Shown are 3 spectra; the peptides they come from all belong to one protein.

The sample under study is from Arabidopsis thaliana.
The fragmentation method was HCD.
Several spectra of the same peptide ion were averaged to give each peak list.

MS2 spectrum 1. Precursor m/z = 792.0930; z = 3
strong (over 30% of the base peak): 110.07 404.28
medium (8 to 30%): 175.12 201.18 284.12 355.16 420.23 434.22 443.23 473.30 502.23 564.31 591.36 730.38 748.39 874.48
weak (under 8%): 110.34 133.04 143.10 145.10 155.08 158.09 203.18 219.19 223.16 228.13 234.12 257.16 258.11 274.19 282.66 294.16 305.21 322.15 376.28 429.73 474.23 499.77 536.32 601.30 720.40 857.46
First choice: (+304.21)-VC(+57.02)PSHILNFQPGEAFVVR (secure, 99%)
Identified fragments:
- 110.07: H immonium
- 404.28: b1
- 564.31: b2
- 748.39: b4
- 874.48: y8
- 175.12: y1
- 443.23: b5^2+
- 730.38: b4-H2O
- 434.22: b5-H2O^2+
- 284.12: internal PGE
- 355.16: internal PGEA
- 591.36: y5
- 502.23: internal PGEAF
- 857.46: y15^2+
- 133.04: C(cam) immonium
- 720.40: y6
- 258.11: internal GEA
- 536.32: a2
- 499.77: b6^2+
- 305.21: cleaved tag
- 257.16: y2-NH3
- 155.08: internal PG
- 228.13: internal LN
- 601.30: internal PGEAFV
- 376.28: a1
- 274.19: y2
- 158.09: y1-NH3
- 322.15: internal PSH

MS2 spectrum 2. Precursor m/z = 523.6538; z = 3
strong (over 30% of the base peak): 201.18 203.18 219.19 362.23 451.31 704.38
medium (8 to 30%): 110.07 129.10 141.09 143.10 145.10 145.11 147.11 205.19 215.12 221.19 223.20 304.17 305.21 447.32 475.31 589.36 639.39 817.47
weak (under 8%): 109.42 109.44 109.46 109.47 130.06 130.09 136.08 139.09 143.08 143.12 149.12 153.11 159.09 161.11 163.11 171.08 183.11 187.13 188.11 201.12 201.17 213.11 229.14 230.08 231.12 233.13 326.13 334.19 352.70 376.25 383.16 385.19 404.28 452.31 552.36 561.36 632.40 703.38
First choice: (+304.21)-GLNDLLSTK(+304.21) (secure, 99%)
Identified fragments:
- 704.38: b4
- 362.23: b1
- 451.31: y1
- 475.31: b2
- 589.36: b3
- 447.32: a2
- 639.39: y3
- 305.21: cleaved tag
- 817.47: b5
- 552.36: y2
- 452.31: y1 M+1
- 561.36: a3

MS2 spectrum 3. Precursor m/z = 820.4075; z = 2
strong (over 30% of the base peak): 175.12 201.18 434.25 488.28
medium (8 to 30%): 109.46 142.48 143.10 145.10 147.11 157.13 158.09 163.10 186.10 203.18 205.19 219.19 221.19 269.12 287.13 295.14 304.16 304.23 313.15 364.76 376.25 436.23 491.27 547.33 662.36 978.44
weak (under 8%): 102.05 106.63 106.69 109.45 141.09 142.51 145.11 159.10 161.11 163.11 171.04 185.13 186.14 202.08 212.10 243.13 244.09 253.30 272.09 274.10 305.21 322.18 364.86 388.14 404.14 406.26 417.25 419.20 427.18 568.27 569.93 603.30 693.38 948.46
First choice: (+304.21)-ELDSSNSDAIER (secure, 99%)
Identified fragments:
- 488.28: y4
- 175.12: y1
- 434.25: b1
- 662.36: b3
- 158.09: y1-NH3
- 287.13: y2-NH3
- 547.33: b2
- 978.44: y9
- 157.13: internal AI-CO
- 304.16: y2
- 202.08: internal SN
- 274.10: internal SDA
- 417.25: y3
- 388.14: internal NSDA
- 305.21: cleaved tag
- 406.26: a1
- 243.13: internal IE
- 102.05: E immonium
- 404.14: internal DSSN
- 603.30: y5
- 185.13: internal AI

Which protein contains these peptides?
Beta carbonic anhydrase 4 (BCA4, Q94CE4).

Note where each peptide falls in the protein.
GLNDLLSTK (34-42), ELDSSNSDAIER (62-73), VCPSHILNFQPGEAFVVR (114-131).

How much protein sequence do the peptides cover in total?
Sequence coverage: 39/280 residues, 14%.